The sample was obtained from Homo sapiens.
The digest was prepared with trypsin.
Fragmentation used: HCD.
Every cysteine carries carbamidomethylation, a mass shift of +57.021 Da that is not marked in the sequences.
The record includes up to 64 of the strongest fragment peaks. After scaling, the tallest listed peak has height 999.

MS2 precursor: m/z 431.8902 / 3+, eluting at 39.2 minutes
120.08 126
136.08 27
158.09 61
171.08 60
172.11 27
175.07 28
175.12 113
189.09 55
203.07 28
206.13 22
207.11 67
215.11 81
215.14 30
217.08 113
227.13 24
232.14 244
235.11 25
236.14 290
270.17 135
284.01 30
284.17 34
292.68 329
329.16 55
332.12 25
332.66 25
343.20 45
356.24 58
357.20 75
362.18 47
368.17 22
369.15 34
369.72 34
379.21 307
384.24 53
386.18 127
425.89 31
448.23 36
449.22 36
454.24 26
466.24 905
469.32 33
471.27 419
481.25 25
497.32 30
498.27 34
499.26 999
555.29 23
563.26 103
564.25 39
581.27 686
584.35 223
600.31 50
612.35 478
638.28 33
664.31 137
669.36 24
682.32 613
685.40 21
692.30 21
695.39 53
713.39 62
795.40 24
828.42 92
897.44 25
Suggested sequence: DGRGIITDSFGR
Estimated probability: 99%
Other possibilities: none
Error: +1.1 ppm
Intensity explained: 82%
Protein's organism: Homo sapiens
Fragment matches:
175.12 → y1
232.14 → y2
379.21 → y3
466.24 → y4
581.27 → y5
682.32 → y6
795.40 → y7
329.16 → b3
386.18 → b4
499.26 → b5
612.35 → b6
713.39 → b7
357.20 → b7++
828.42 → b8
158.09 → y1-NH3
215.11 → y2-NH3
362.18 → y3-NH3
448.23 → y4-H2O
449.22 → y4-NH3
563.26 → y5-H2O
664.31 → y6-H2O
332.66 → y6-H2O++
368.17 → b4-H2O
369.15 → b4-NH3
481.25 → b5-H2O
695.39 → b7-H2O
897.44 → b9-H2O
471.27 → a5
584.35 → a6
685.40 → a7
425.89 → prec-H2O+++
175.07 → internal-DS-CO
189.09 → internal-TD-CO
203.07 → internal-DS
207.11 → internal-SF-CO
215.14 → internal-IT
217.08 → internal-TD
235.11 → internal-SF
384.24 → internal-GRGI
120.08 → imm F